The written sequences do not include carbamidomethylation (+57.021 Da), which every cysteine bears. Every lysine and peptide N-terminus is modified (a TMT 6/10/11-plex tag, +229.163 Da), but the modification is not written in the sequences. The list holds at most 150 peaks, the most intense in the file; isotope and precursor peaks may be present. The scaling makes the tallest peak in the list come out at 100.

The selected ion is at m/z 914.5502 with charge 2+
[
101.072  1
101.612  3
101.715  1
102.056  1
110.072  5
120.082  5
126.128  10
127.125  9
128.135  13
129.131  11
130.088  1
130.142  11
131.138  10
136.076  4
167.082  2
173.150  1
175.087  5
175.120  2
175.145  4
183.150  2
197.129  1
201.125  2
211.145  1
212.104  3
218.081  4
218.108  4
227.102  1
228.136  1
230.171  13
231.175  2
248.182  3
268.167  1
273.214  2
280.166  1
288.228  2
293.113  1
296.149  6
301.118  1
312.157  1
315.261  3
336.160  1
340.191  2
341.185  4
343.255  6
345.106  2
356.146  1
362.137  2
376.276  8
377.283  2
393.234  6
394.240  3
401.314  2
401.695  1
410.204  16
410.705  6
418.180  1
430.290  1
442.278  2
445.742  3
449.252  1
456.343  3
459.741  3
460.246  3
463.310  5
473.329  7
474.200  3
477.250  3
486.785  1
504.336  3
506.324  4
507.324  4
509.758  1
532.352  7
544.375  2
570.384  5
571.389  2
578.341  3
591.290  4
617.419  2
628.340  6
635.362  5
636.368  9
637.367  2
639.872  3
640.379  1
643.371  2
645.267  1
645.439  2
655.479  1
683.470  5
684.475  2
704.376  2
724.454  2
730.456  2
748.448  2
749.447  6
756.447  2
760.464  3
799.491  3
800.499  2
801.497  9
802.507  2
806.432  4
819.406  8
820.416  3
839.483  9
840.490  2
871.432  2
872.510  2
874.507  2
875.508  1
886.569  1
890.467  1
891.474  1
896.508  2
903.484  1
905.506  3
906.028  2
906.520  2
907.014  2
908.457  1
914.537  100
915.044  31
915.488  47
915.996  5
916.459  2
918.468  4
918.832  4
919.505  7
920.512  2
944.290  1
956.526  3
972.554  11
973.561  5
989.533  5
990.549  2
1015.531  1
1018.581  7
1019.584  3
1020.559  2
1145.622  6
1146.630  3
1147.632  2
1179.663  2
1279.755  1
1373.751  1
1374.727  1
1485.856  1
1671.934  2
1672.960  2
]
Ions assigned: 376.276 = y1+ +K; 463.310 = y2+ +S; 578.341 = y3+ +D; 806.432 = y5+ +ID; 1145.622 = y8+ +PEL; 1485.856 = y11+ +LNL; 343.255 = b1+ +I; 456.343 = b2+ +L; 570.384 = b3+ +N; 683.470 = b4+ +L; 315.261 = a1+; 906.028 = precursor-NH3++; 102.056 = Imm-E; 230.171 = tag ion; 126.128 = reporter ion; 127.125 = reporter ion; 128.135 = reporter ion; 129.131 = reporter ion; 130.142 = reporter ion; 131.138 = reporter ion; 231.175 = tag ion 13C; 377.283 = y1+ 13C; 571.389 = b3+ 13C; 684.475 = b4+ 13C; 1146.630 = y8+ 13C; 1147.632 = y8+ 13C2
Peptide matches: {"ILNLPELIDDSK": 0.90}
Mods: only the fixed ones; Chemical formula: C77[13C]8H144N16[15N]2O25; Error: +5.4 ppm; Intensity explained: 21%; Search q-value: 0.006; Protein: Succinyl-CoA:glutarate CoA-transferase (Sugct, Q68FU4)

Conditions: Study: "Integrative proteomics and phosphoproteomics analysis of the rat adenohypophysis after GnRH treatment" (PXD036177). The origin of the sample is Rattus norvegicus. The sample: material: adenohypophysis; multiplexed conditions: negative control and GnRH (gonadorelin) treated. The protease used was trypsin. Acquisition: HCD on Q Exactive HF.